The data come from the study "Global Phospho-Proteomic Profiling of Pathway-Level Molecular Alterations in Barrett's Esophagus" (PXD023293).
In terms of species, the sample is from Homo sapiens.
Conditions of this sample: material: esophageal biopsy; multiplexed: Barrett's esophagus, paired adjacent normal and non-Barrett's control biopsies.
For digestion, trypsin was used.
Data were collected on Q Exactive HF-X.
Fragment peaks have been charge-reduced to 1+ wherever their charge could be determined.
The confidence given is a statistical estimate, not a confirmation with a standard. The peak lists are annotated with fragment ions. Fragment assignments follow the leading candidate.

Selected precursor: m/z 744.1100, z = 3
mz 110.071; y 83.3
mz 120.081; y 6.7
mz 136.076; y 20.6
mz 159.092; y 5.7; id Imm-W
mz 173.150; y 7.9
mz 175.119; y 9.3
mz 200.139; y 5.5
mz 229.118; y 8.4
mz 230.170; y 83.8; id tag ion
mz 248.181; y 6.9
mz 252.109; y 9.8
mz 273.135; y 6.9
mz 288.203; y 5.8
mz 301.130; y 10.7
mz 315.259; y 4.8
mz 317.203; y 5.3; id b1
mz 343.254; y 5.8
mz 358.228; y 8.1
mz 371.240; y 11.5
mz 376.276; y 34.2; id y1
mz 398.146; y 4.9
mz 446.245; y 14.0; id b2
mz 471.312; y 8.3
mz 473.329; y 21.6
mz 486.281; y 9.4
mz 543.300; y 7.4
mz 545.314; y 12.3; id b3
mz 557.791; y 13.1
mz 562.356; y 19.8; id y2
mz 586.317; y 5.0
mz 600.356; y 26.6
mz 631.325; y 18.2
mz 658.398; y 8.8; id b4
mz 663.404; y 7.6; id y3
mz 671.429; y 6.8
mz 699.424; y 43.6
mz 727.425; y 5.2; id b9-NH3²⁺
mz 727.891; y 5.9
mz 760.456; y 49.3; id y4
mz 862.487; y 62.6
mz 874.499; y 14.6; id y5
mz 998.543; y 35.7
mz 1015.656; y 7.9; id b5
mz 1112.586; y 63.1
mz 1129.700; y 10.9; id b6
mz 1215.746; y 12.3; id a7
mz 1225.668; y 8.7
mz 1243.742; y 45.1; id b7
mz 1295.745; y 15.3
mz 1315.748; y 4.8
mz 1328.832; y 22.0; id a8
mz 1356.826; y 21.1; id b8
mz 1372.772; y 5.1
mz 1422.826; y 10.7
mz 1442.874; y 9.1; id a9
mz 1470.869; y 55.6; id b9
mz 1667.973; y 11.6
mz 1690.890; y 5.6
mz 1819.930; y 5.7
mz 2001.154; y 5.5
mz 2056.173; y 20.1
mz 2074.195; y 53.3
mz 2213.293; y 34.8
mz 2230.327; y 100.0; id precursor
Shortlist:
1) [TMT6plex]-SEVIK[TMT6plex]NNLNPTWK[TMT6plex] | 0.99
Modifications: a TMT 6/10/11-plex tag on the N-terminus, a TMT 6/10/11-plex tag on K5 and a TMT 6/10/11-plex tag on K13
Molecular formula: C93[13C]12H171N22[15N]3O27
Precursor mass error: -0.4 ppm
Matched intensity: 43%
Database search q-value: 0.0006
Protein: Copine-1 (CPNE1, Q99829)
Neutral mass: 2229.308 Da